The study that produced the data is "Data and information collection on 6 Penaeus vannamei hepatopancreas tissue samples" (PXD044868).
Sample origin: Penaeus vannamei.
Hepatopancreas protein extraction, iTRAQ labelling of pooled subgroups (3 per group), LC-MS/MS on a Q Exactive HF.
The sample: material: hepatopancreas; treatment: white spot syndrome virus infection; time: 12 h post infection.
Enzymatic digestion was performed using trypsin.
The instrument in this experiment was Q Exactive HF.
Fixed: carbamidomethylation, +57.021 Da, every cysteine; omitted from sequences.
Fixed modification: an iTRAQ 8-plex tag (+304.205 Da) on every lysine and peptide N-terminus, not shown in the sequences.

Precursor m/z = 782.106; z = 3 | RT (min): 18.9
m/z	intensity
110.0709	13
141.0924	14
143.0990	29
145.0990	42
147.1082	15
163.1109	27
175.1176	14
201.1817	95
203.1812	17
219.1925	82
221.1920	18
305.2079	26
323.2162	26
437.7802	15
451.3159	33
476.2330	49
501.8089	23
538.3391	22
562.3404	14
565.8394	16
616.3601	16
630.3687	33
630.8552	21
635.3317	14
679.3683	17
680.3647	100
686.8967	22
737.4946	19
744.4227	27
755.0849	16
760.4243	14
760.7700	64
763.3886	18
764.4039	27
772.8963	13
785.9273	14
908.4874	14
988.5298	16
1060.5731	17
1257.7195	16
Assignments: 110.0709 immonium H; 437.7802 b2++; 451.3159 y1; 501.8089 b3++; 538.3391 y2; 565.8394 b4++; 630.3687 b5++; 686.8967 b6++; 737.4946 b1; 744.4227 b7++; 760.7700 precursor-CH4SO+++; 785.9273 b8-H2O++
Top hit: KHQQEIDTAM(+15.99)SK
Est. probability: 0.80
Also possible: another sequence or form - 0.20
Precursor neutral mass: 2343.296 Da